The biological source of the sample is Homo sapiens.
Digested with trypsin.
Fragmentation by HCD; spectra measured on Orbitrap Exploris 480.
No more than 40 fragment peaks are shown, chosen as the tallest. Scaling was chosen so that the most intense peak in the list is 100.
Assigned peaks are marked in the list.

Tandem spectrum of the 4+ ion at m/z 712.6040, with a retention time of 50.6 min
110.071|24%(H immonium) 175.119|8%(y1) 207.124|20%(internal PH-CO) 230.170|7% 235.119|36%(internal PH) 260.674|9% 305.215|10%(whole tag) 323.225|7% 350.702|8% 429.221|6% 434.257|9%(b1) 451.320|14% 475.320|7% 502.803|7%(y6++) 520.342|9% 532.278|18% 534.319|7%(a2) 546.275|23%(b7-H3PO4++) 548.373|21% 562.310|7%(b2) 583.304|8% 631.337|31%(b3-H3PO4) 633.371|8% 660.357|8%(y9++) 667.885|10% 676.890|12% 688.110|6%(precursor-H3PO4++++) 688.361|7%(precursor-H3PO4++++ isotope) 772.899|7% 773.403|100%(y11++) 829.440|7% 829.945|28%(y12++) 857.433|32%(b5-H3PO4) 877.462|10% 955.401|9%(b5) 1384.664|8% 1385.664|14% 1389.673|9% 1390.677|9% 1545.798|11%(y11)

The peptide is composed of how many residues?
Residue count: 19.

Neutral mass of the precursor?
The m/z less the proton mass (1.00728), all multiplied by 4, is 2846.387 Da.

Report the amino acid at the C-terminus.
The residue is arginine (R).

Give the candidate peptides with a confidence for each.
[+304.2071]-EQS[+79.9663]PEPHLPEEGEGGK[+304.2071]PWR (confident)

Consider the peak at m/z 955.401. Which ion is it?
The signal at m/z 955.401 is annotated b5: the first 5 residues (EQSPE), charge 1+.